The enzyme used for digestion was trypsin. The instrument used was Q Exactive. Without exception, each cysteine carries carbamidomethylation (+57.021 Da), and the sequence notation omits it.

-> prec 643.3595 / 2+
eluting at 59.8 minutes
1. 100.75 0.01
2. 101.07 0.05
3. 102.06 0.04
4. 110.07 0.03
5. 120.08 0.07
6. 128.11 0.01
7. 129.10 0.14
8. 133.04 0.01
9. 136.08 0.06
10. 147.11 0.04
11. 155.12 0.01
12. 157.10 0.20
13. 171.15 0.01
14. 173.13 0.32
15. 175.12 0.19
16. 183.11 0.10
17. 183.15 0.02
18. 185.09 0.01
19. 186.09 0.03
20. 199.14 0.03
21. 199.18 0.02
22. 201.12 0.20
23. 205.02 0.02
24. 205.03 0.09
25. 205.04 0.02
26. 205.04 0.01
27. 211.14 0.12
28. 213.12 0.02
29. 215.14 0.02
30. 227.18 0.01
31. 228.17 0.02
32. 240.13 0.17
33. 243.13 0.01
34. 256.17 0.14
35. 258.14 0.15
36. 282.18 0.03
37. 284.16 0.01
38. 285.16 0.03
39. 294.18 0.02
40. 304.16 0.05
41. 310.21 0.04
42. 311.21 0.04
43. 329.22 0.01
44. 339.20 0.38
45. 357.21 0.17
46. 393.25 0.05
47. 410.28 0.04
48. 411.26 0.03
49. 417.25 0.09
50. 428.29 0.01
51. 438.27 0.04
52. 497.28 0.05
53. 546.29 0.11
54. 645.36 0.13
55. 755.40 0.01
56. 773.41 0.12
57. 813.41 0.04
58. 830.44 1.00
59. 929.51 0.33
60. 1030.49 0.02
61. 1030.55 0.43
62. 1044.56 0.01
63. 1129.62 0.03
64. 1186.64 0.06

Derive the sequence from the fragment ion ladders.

The precursor sits at m/z 643.3595 with charge 2+, so the neutral mass is 1284.704 Da.

y series, C-terminal end first, starting from the mass of water plus a proton (19.018):
y1 175.12: +156.10 = R
y2 304.16: +129.04 = E
y3 417.25: +113.09 = L/I
y4 546.29: +129.04 = E
y5 645.36: +99.07 = V
y6 773.41: +128.05 = Q
y7 830.44: +57.03 = G
y8 929.51: +99.07 = V
y9 1030.55: +101.04 = T
y10 1129.62: +99.07 = V
y11 1186.64: +57.02 = G
Final y -> MH+: 99.07 = V

b-ion series, N-terminus onward, starting at 1.007 (a proton):
b? 157.10: +156.09 = a gap (could be R, or G + V, in either order)
b? 256.17: +99.07 = V
b? 357.21: +101.04 = T

Spectrum assigned to VGVTVGQVELER (calc. 1284.704 Da). Caveat: nothing in these steps tells L from I.

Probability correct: 99%
Annotated peaks:
175.12  y1
304.16  y2
417.25  y3
546.29  y4
645.36  y5
773.41  y6
830.44  y7
929.51  y8
1030.55  y9
1129.62  y10
1186.64  y11
157.10  b2
256.17  b3
357.21  b4
755.40  y6-18
813.41  y7-17
339.20  b4-18
438.27  b5-18
129.10  a2
228.17  a3
329.22  a4
173.13  VT-28 internal
183.11  VT-18 internal
186.09  GQ internal
201.12  VT internal
215.14  EL-28 internal
240.13  GVT-18 internal
243.13  EL internal
258.14  GVT internal
285.16  VGQ internal
101.07  Imm-Q
102.06  Imm-E